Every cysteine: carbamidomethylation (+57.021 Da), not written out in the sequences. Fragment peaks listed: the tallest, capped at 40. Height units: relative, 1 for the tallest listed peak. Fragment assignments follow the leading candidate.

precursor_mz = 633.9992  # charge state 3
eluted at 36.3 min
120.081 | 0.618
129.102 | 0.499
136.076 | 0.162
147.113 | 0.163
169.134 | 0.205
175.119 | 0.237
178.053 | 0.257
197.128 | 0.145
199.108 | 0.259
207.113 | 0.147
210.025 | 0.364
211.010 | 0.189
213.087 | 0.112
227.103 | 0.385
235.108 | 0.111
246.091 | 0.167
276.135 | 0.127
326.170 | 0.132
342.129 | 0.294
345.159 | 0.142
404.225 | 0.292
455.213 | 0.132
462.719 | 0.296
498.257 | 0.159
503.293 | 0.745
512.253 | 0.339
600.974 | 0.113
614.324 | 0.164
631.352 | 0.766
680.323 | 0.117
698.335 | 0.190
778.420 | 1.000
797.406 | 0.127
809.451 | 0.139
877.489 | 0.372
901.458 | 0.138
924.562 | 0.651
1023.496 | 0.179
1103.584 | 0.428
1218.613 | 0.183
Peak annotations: immonium F (120.081), a2 (169.134), y1 (175.119), b2 (197.128), internal-PE-CO (199.108), internal-DP (213.087), internal-PE (227.103), internal-FQ (276.135), b3 (326.170), internal-PED (342.129), y3 (404.225), internal-PEDL (455.213), y4 (503.293), b9 2+ (512.253), y15 3+ (600.974), y5-NH3 (614.324), y5 (631.352), internal-PEDLKD (698.335), y6 (778.420), b7 (797.406), y7 (877.489), b9 (1023.496), y9 (1103.584), y10 (1218.613)
Best hit: VPEDLKDPEVFQVQTR 99%
PTMs: none | Formula: C84H134N22O28 | Monoisotopic mass: 1898.9738 Da | Precursor mass error: +1.0 ppm | Matched intensity: 67% | From protein: Developmental pluripotency-associated 5 protein (DPPA5, A6NC42) | Species: Homo sapiens | Residues the ladder does not order: D4-K6, P8-E9, Q14-T15

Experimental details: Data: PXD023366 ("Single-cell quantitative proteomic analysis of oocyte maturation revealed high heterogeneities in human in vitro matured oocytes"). The sample comes from Homo sapiens. Sample details: material: oocyte (single cell); time: metaphase II; treatment: in vivo maturation. The digest was prepared with trypsin. Instrument and fragmentation method: Q Exactive HF, HCD.